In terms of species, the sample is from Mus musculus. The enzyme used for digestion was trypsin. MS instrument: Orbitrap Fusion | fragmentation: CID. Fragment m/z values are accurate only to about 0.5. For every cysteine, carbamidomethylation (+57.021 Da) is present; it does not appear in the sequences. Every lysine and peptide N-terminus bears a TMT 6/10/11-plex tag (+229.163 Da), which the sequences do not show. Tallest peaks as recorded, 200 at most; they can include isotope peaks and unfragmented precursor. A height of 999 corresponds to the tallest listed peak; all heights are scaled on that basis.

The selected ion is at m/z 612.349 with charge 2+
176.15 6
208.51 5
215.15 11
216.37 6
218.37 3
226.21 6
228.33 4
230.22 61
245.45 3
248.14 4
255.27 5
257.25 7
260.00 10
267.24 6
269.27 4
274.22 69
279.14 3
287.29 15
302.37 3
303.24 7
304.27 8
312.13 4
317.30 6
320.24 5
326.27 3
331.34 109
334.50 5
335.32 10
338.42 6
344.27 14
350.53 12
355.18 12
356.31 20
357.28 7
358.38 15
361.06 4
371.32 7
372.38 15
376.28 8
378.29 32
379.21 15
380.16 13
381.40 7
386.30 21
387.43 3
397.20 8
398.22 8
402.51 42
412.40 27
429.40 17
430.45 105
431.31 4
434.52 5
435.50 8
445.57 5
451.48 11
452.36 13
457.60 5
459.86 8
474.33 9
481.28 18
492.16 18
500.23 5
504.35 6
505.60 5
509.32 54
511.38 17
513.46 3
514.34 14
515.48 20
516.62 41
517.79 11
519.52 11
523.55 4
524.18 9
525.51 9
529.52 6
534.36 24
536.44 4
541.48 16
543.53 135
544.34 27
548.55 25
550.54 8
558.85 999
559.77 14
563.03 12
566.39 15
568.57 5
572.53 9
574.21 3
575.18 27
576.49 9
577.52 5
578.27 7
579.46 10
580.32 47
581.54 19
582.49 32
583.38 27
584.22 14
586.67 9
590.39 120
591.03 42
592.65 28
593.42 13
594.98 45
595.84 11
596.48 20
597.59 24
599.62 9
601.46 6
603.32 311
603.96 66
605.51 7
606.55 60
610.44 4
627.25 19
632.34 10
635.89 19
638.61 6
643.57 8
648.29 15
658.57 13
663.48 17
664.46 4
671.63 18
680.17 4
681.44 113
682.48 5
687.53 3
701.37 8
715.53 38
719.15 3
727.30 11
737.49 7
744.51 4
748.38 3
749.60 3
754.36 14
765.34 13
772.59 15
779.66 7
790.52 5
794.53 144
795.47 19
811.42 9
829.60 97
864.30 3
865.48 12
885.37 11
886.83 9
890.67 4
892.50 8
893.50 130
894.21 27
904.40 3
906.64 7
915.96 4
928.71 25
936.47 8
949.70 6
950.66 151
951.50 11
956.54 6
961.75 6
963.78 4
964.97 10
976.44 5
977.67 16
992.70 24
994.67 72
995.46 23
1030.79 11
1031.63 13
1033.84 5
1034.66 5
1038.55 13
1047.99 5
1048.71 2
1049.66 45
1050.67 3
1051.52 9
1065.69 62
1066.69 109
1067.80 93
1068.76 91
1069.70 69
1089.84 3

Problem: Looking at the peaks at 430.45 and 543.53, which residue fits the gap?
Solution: For a gap of 113.08, the match is leucine or isoleucine (L/I), with residue mass 113.08.

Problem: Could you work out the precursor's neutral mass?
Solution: The m/z less the proton mass (1.00728), all multiplied by 2, is 1222.683 Da.

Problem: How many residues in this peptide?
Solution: Residues: 10.

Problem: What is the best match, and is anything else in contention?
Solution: TVIATGGYGR
Reliability: high, 99%

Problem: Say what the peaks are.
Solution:
509.32,y(5)
681.44,y(7)
794.53,y(8)
893.50,y(9)
331.34,b(1)
430.45,b(2)
543.53,b(3)
715.53,b(5)
829.60,b(7)
992.70,b(8)
1049.66,b(9)
378.29,y(3)-NH3
412.40,b(2)-H2O
596.48,b(4)-H2O
402.51,a(2)
515.48,a(3)
603.32,precursor-H2O++
431.31,b(2) iso1
544.34,b(3) iso1
682.48,y(7) iso1
795.47,y(8) iso1
1050.67,b(9) iso1